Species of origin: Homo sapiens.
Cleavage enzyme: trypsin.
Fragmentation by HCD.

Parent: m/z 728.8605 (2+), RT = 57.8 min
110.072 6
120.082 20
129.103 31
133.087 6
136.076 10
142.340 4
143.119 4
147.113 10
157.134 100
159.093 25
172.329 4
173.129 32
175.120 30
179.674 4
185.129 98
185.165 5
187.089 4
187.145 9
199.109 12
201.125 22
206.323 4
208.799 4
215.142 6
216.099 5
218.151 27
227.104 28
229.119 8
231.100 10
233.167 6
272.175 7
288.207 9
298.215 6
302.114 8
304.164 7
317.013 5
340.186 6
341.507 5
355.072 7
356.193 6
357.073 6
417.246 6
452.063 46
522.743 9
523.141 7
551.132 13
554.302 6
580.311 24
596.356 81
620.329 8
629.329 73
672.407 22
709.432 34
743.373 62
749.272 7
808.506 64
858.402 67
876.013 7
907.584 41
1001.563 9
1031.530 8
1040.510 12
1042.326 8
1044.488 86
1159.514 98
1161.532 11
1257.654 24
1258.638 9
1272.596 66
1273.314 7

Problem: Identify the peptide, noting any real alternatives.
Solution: AILDWDYYIER
Estimated confidence: 99%

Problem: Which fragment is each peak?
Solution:
175.120,y1
304.164,y2
417.246,y3
580.311,y4
743.373,y5
858.402,y6
1044.488,y7
522.743,y7^2
1159.514,y8
1272.596,y9
185.129,b2
298.215,b3
157.134,a2
201.125,int. LD-28
229.119,int. LD
302.114,int. DW
136.076,immonium Y
159.093,immonium W

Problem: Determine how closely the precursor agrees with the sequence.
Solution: Using the theoretical m/z of 728.8590, one obtains an error of +2.1 ppm.

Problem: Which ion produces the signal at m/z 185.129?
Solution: m/z 185.129 is labelled b2, which refers to the first 2 residues (AI), charge 1+.

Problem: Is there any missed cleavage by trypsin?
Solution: Zero.

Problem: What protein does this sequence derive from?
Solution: DNA polymerase epsilon catalytic subunit A (POLE, Q07864), residues 1126 to 1136.